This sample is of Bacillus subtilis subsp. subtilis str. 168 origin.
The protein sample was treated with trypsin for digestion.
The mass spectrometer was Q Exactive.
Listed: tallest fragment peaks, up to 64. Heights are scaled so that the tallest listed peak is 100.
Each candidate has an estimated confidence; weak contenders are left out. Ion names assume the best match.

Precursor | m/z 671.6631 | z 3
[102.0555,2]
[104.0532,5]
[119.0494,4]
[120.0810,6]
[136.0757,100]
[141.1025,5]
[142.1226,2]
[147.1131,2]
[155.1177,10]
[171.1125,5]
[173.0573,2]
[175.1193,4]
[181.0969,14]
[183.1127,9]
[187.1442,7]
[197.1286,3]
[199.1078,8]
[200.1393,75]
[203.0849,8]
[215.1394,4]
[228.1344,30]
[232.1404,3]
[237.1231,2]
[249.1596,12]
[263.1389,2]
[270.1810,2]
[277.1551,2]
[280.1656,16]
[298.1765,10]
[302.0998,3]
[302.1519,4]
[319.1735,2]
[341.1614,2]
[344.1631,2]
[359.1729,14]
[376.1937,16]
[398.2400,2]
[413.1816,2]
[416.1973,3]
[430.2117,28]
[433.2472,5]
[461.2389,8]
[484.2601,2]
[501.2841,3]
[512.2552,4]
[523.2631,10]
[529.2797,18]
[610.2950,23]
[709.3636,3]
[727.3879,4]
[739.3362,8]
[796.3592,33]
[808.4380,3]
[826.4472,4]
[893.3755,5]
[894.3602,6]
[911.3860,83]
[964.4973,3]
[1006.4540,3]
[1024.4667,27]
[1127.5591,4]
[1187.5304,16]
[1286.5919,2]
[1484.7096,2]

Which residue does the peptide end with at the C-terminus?
Arginine (R)

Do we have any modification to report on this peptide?
Yes. Present: deamidation on N11.

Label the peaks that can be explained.
102.0555  imm E
104.0532  imm M
120.0810  imm F
136.0757  imm Y
171.1125  int. AV
173.0573  int. N[Deamidated]G
175.1193  y(1)
181.0969  int. PT-H2O
197.1286  int. VP
199.1078  int. PT
200.1393  a(2)
203.0849  int. MA
228.1344  b(2)
232.1404  y(2)
249.1596  int. YL-CO
263.1389  int. VY
277.1551  int. YL
280.1656  int. VPT-H2O
298.1765  int. VPT
302.0998  int. N[Deamidated]GE
302.1519  int. MAV
319.1735  y(3)
341.1614  b(3)-H2O
359.1729  b(3)
376.1937  y(4)
413.1816  b(4)-NH3
430.2117  b(4)
461.2389  int. PTVY
501.2841  a(5)
512.2552  b(5)-NH3
523.2631  y(5)
529.2797  b(5)
610.2950  y(6)
709.3636  b(7)-H2O
727.3879  b(7)
739.3362  y(7)
796.3592  y(8)
808.4380  b(8)-H2O
826.4472  b(8)
893.3755  y(9)-H2O
894.3602  y(9)-NH3
911.3860  y(9)
1006.4540  y(10)-H2O
1024.4667  y(10)
1187.5304  y(11)
1286.5919  y(12)
1484.7096  y(14)

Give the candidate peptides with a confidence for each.
NIMAVPTVYLN[Deamidated]GESFGSGR
Reliability: 99%

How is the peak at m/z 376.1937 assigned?
The peak at m/z 376.1937 belongs to y(4), i.e. the last 4 residues (GSGR), charge 1+.

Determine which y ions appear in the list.
y1, y2, y3, y4, y5, y6, y7, y8, y9, y10, y11, y12 and y14.

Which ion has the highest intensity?
m/z: 136.0757 | Ion: imm Y | Description: the immonium ion of tyrosine

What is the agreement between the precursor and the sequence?
The m/z should be 671.6631 in theory, so the error is +0.1 ppm.